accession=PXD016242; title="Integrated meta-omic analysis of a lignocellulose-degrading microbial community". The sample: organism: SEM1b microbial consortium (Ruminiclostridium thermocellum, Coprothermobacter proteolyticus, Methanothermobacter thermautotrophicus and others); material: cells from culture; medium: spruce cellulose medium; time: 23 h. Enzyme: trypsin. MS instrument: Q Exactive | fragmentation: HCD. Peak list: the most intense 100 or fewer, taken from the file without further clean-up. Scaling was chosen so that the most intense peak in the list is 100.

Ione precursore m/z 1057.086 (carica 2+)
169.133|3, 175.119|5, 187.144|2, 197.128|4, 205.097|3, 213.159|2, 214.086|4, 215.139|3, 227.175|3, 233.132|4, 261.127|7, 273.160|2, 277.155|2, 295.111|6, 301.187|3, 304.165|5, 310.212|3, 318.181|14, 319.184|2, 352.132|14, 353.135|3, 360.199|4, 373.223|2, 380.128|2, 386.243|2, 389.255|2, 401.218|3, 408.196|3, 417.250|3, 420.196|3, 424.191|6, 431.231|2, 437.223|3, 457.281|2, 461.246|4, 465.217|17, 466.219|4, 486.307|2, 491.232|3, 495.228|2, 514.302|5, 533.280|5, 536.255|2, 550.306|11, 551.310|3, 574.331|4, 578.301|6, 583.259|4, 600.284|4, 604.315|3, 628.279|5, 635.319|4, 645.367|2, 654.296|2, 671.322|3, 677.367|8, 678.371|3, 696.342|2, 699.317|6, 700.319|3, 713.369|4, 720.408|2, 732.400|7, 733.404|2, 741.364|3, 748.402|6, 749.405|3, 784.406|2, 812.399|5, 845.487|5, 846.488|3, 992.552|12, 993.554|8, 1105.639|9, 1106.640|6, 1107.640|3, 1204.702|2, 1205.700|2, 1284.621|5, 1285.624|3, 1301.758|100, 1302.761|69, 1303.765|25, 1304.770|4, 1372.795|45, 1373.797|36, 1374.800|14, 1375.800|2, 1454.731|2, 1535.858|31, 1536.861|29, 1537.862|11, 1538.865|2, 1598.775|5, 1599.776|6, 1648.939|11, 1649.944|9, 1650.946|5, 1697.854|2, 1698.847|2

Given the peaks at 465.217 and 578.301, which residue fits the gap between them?
Taking the difference yields 113.084, in agreement with leucine or isoleucine (L/I), residue mass 113.084.

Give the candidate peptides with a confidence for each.
LGFM[Oxidation]LYAPVIFISALTGQR
Probability correct: 0.99

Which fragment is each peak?
y(12) at 1301.758, y(12)+i at 1302.761, y(13) at 1372.795, y(13)+i at 1373.797, y(14) at 1535.858, y(14)+i at 1536.861, y(12)+2i at 1303.765, b(4) at 465.217, b(3) at 318.181, y(13)+2i at 1374.800, GFM[Oxidation] internal at 352.132, y(9) at 992.552, y(14)+2i at 1537.862, y(15) at 1648.939, a(5) at 550.306, y(10) at 1105.639, y(15)+i at 1649.944, b(6)-64 at 677.367, y(9)+i at 993.554, y(7) at 732.400, M[Oxidation]L internal at 261.127, y(10)+i at 1106.640, b(7)-64 at 748.402, M[Oxidation]LY internal at 424.191, FM[Oxidation] internal at 295.111, b(5) at 578.301, y(15)+2i at 1650.946, b(5)-64 at 514.302, y(1) at 175.119, b(7) at 812.399, y(8) at 845.487, y(12)+3i at 1304.770, y(5) at 574.331, M[Oxidation]L-28 internal at 233.132, PV internal at 197.128, b(4)+i at 466.219, y(4) at 461.246, a(6) at 713.369, y(3) at 360.199, y(8)+i at 846.488, FM[Oxidation]L internal at 408.196, b(6) at 741.364, b(6)-64+i at 678.371, PV-28 internal at 169.133, PVI internal at 310.212, b(7)-64+i at 749.405, GF internal at 205.097, a(4) at 437.223, GFM[Oxidation] internal+i at 353.135, a(5)+i at 551.310, b(4)-64 at 401.218, LT internal at 215.139, y(10)+2i at 1107.640, y(13)+3i at 1375.800, LT-28 internal at 187.144, y(11) at 1204.702, y(7)+i at 733.404, PVIF internal at 457.281, a(7) at 784.406, y(14)+3i at 1538.865, YAPV internal at 431.231, b(3)+i at 319.184, y(6) at 645.367, LY internal at 277.155, M[Oxidation]LYA internal at 495.228, y(11)+i at 1205.700, VI internal at 213.159